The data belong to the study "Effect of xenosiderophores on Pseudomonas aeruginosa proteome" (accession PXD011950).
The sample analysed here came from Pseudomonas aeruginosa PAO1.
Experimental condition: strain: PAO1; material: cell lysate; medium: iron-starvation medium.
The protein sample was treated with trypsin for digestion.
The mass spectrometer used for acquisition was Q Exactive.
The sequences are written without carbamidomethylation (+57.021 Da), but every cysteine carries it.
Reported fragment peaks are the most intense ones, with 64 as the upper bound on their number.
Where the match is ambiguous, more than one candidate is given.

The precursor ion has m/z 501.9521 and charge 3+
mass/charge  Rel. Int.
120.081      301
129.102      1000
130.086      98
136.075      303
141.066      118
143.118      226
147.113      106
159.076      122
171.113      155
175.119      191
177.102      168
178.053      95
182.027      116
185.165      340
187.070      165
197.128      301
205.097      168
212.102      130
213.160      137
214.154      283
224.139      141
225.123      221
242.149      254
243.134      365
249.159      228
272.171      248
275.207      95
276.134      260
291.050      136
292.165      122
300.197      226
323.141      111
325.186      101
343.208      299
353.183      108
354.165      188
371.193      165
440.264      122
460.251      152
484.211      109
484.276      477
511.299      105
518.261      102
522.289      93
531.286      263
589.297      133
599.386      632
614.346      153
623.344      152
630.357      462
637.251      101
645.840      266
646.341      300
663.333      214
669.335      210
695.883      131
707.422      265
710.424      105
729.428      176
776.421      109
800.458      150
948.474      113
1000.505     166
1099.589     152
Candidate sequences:
1. LYKEEIEPNLKK, probability 0.99
Monoisotopic mass: 1502.8344 Da
Explained intensity: 27%
Bonds covered: 8 of 11
Protein: Ketol-acid reductoisomerase (NADP(+)) (ilvC, Q9HVA2)
Residues: 88-99
Neutral mass: 1502.834 Da
Order not shown by the fragments: P8-L10
Ion assignments: 129.102 (y1-H2O), 130.086 (y1-NH3), 136.075 (Y immonium), 147.113 (y1), 249.159 (a2), 275.207 (y2), 300.197 (y5++), 599.386 (y5), 614.346 (y10++), 663.333 (b5), 695.883 (y11++), 710.424 (y6-H2O), 776.421 (b6), 1099.589 (y9)